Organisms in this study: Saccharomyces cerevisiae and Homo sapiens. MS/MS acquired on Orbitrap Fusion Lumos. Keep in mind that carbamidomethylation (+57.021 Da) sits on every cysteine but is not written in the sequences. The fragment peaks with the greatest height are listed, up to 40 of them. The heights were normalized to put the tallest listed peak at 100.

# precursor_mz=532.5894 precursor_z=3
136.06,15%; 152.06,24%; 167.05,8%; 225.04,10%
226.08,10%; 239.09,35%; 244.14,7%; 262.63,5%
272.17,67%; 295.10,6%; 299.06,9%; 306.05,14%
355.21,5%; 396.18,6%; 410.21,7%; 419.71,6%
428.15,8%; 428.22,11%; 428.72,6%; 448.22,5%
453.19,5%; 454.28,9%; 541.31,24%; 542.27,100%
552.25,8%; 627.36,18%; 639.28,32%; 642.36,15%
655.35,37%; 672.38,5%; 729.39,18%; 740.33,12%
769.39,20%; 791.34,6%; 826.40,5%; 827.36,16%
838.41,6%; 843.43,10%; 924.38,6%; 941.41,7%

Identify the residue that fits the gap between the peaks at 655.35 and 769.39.
Here the gap is 114.04, a match for asparagine (N) with its residue mass of 114.04.

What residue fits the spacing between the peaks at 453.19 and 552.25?
For a gap of 99.06, the match is valine (V), with residue mass 99.07.

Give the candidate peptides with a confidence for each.
RSPSNLNSTSVT(ph)PR
How sure: very strong, 99%

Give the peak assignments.
272.17: y2, 453.19: y3, 552.25: y4, 639.28: y5, 740.33: y6, 827.36: y7, 941.41: y8, 244.14: b2, 428.22: b4, 542.27: b5, 655.35: b6, 769.39: b7, 428.72: b8^2, 355.21: y3-98, 454.28: y4-98, 541.31: y5-98, 642.36: y6-98, 729.39: y7-98, 843.43: y8-98, 924.38: y8-17, 410.21: b4-18, 262.63: b5-18^2, 838.41: b8-18, 419.71: b8-18^2, 627.36: a6

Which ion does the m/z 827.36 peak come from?
The signal at m/z 827.36 is annotated y7: the last 7 residues (STSVTPR), charge 1+.

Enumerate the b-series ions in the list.
b2, b4, b5, b6, b7 and b8.

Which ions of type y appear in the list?
y2, y3, y4, y5, y6, y7 and y8.

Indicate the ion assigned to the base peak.
Identity of m/z 542.27: b5 - the first 5 residues (RSPSN), charge 1+.